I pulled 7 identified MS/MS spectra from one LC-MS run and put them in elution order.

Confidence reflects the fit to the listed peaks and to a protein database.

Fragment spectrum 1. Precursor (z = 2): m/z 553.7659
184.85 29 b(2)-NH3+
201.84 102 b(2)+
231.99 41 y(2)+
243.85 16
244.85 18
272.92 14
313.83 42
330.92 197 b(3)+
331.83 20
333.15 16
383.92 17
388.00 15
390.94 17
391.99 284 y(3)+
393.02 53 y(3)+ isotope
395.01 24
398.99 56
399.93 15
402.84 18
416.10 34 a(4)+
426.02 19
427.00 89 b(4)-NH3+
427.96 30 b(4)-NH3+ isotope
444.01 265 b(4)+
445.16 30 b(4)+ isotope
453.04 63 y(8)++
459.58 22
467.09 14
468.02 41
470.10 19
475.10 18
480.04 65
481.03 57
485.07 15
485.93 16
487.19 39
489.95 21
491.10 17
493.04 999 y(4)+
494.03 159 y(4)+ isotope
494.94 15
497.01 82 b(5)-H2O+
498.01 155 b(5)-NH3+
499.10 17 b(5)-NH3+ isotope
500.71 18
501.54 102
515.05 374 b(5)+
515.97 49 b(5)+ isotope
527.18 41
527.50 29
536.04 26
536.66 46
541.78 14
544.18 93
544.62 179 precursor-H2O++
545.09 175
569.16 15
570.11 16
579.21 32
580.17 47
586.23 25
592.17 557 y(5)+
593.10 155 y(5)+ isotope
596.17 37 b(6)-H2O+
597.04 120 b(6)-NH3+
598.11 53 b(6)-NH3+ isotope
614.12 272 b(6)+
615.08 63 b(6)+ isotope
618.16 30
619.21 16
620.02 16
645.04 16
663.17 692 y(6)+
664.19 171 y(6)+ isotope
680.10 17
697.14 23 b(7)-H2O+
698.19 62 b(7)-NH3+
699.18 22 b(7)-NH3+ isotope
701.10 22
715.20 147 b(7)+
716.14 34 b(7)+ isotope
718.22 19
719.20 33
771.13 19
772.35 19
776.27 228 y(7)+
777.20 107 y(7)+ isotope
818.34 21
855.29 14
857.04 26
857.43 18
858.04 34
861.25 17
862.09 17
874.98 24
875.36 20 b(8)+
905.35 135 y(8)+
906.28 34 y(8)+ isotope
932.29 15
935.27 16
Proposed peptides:
#1 SNELAVTC(cam)GR [almost certain]
Elemental formula: C43H75N15O17S
Mass error: -1.2 ppm
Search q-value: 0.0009
Precursor neutral mass: 1105.517 Da

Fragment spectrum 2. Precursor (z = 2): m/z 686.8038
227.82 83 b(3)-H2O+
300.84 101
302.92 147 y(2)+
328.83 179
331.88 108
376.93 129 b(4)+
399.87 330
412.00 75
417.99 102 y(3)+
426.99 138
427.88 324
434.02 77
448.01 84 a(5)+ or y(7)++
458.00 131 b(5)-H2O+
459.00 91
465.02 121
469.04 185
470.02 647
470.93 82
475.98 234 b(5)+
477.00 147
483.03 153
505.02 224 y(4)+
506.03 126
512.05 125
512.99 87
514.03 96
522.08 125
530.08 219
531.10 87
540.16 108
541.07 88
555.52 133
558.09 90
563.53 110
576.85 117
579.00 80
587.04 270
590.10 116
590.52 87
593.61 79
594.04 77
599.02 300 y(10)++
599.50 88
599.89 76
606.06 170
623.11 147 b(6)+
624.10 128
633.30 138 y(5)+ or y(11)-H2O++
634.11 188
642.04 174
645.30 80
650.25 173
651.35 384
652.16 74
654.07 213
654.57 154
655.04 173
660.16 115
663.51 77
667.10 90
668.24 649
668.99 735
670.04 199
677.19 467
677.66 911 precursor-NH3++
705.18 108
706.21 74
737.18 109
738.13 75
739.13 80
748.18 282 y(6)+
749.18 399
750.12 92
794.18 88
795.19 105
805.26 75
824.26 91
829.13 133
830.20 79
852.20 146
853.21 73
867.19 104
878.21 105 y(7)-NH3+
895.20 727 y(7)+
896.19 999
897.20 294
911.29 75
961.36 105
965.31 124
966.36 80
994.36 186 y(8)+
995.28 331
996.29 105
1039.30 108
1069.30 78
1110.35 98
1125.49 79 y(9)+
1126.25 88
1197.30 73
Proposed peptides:
#1 SSAMVFDQSDQR at M+2 [highly likely]
Elemental formula: C55H87N17O22S
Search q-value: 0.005
Precursor neutral mass: 1371.593 Da (M+2 peak)

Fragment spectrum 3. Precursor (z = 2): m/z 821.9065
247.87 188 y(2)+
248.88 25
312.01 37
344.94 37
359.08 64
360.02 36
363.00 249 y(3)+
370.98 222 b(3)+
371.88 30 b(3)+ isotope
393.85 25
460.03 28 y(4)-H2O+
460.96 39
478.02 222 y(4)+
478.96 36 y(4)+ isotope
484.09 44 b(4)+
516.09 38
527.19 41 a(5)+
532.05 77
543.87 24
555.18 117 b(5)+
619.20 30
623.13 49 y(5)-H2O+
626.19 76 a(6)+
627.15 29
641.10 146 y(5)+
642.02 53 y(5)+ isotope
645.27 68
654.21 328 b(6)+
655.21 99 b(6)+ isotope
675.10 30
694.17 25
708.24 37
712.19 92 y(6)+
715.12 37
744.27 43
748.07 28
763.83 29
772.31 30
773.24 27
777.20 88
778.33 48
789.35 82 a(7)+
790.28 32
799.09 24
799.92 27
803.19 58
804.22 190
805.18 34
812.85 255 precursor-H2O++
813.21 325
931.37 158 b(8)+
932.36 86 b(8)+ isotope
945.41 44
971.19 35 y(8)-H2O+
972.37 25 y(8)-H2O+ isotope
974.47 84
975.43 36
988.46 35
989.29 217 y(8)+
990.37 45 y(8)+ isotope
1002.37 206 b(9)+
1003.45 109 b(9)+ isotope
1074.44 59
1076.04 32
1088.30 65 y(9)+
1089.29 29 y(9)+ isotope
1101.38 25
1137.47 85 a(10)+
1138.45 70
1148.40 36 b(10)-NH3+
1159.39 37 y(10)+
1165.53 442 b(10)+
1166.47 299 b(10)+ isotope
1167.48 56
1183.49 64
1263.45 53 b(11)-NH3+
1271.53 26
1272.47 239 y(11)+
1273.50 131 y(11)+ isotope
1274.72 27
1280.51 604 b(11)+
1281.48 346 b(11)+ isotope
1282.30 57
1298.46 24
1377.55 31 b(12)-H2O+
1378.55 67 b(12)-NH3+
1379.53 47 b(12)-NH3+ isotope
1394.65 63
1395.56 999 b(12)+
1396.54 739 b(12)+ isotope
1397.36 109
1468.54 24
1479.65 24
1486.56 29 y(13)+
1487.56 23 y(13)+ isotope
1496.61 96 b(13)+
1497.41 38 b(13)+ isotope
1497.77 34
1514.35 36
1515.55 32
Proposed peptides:
#1 RVDLAVYNAYN(deam)DTK [almost certain]
Elemental formula: C72H111N19O25
Mass error: -0.9 ppm
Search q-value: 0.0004
Precursor neutral mass: 1641.798 Da

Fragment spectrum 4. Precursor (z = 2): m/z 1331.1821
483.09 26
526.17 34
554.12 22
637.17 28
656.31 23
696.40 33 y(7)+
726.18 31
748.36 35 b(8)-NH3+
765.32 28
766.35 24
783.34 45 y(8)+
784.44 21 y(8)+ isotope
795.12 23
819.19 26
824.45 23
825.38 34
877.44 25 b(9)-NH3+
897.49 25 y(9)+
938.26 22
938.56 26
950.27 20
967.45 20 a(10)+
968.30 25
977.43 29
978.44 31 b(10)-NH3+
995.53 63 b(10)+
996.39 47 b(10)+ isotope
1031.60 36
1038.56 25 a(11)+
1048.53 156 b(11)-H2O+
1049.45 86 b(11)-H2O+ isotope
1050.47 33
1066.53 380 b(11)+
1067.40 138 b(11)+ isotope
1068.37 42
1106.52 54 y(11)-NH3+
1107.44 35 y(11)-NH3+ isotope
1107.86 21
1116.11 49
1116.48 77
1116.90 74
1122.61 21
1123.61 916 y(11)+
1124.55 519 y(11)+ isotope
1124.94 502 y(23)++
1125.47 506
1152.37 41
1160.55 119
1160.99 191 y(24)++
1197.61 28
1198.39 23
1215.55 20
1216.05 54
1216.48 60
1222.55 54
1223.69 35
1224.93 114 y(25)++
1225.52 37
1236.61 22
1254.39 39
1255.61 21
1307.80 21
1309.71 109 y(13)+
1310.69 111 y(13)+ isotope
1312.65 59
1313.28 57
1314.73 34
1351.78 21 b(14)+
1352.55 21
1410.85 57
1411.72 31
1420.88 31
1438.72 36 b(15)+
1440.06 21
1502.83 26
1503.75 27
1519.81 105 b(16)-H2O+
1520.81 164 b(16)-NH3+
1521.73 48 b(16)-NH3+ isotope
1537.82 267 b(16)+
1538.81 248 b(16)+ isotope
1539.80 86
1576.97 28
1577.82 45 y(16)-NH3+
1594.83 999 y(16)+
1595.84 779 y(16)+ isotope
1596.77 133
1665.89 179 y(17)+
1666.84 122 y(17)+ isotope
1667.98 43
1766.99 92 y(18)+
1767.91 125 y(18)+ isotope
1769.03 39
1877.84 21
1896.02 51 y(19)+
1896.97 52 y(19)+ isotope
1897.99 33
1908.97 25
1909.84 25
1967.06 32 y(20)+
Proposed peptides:
#1 VIQAPQGAETAPSTSVPENSGLGQPPK at M+1 [almost certain]
Elemental formula: C114H186N32O41
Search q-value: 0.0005
Precursor neutral mass: 2660.350 Da (M+1 peak)

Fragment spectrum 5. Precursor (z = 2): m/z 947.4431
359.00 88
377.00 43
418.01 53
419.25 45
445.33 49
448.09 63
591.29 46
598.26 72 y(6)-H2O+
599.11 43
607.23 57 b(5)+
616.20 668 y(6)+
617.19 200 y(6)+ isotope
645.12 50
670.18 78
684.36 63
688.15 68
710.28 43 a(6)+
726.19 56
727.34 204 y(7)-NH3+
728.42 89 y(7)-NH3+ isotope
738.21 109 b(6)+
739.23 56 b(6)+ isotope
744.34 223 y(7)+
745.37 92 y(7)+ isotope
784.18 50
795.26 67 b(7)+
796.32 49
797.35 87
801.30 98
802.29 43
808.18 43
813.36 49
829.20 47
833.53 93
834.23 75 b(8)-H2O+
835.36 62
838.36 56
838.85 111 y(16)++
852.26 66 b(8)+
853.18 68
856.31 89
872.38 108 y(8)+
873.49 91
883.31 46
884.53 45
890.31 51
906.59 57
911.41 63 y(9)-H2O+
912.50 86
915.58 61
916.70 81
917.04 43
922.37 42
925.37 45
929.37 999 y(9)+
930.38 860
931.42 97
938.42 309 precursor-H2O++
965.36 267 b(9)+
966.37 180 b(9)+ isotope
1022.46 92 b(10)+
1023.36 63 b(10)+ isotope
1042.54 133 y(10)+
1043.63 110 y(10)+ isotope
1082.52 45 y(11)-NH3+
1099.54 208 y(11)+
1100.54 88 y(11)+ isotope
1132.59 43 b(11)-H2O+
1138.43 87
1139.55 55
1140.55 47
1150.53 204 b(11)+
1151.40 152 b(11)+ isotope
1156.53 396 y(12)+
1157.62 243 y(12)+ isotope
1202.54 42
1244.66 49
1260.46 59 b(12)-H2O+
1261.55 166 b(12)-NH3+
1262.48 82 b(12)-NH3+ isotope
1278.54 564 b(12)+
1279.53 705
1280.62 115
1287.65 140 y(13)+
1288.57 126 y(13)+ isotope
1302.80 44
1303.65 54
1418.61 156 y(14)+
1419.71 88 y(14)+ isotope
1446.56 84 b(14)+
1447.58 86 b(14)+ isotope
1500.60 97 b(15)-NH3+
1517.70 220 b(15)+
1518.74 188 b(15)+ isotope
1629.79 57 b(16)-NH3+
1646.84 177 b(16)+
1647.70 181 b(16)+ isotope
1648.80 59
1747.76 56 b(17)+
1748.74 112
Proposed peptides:
#1 AFQEMMGGLGQQPAAQ(deam)TK [highly likely]
Elemental formula: C80H128N22O27S2
Mass error: -2.3 ppm
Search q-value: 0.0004
Precursor neutral mass: 1892.872 Da

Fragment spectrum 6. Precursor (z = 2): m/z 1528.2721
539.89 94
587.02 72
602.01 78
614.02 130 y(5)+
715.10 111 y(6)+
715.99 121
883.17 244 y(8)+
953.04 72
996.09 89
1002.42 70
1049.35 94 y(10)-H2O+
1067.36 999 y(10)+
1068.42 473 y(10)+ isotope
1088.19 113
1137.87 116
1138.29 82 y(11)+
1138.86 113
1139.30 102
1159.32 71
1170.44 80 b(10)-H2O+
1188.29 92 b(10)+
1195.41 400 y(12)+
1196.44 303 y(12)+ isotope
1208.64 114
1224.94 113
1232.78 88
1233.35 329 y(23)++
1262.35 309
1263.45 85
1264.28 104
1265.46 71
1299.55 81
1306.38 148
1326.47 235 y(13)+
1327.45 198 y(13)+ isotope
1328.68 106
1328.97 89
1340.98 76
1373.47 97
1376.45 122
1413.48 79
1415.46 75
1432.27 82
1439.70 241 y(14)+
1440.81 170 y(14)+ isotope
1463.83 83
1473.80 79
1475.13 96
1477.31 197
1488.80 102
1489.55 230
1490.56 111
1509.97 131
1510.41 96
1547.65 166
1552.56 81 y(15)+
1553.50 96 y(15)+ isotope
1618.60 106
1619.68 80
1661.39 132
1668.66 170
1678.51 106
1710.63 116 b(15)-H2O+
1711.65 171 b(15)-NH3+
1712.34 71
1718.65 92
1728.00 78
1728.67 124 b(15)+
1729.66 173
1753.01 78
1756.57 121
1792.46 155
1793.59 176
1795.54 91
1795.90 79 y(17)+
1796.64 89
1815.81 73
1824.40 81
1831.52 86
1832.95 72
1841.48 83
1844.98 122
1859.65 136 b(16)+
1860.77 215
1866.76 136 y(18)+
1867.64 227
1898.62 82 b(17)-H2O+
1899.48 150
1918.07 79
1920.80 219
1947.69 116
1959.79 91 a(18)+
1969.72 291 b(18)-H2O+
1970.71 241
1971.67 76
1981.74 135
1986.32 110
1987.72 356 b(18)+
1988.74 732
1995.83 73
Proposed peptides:
#1 EISLFPMNQQAQDLLMGAPSPATPTQLR at M+1 [highly likely]
Elemental formula: C133H216N36O42S2
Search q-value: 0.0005
Precursor neutral mass: 3054.530 Da (M+1 peak)

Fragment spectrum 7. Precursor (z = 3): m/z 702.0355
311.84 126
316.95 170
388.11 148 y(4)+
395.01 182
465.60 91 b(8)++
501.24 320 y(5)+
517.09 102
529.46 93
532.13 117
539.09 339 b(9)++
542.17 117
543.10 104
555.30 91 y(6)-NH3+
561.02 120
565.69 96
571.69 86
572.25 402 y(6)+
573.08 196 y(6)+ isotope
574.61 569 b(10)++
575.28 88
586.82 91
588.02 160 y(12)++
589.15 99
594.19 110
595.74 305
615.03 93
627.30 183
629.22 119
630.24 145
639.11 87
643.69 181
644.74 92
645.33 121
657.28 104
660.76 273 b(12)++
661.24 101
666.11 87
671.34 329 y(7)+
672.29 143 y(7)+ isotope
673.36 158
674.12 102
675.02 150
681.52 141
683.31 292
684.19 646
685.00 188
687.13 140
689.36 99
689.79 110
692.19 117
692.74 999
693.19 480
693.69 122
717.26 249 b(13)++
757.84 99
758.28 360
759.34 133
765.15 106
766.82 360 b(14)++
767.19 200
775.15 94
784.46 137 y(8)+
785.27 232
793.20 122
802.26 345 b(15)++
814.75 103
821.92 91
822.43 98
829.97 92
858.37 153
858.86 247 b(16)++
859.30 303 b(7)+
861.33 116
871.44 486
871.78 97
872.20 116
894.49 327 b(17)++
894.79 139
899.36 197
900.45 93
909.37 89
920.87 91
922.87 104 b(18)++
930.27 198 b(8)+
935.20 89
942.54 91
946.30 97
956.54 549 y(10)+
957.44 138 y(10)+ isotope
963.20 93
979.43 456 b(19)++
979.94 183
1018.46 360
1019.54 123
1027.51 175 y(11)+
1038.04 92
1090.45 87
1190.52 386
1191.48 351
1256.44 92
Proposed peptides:
#1 SREDIEEAFAGDIVALAGLK [almost certain]
Elemental formula: C92H150N24O32
Mass error: -0.1 ppm
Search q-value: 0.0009
Precursor neutral mass: 2103.085 Da

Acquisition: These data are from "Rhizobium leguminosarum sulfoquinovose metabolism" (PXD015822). The sample was taken from Rhizobium cf. leguminosarum. Whole-cell lysates in SDS buffer, acetone precipitation, urea/thiourea resuspension, TCEP reduction, chloroacetamide alkylation, overnight trypsin digestion, C18 StageTip cleanup; label-free DDA on LTQ Orbitrap Elite. Sample details: material: whole cell lysate; treatment: sulfoquinovose. The protease used was trypsin. Instrument used: LTQ Orbitrap Elite. Fragmentation used: CID. Fragment tolerance: 0.5 m/z.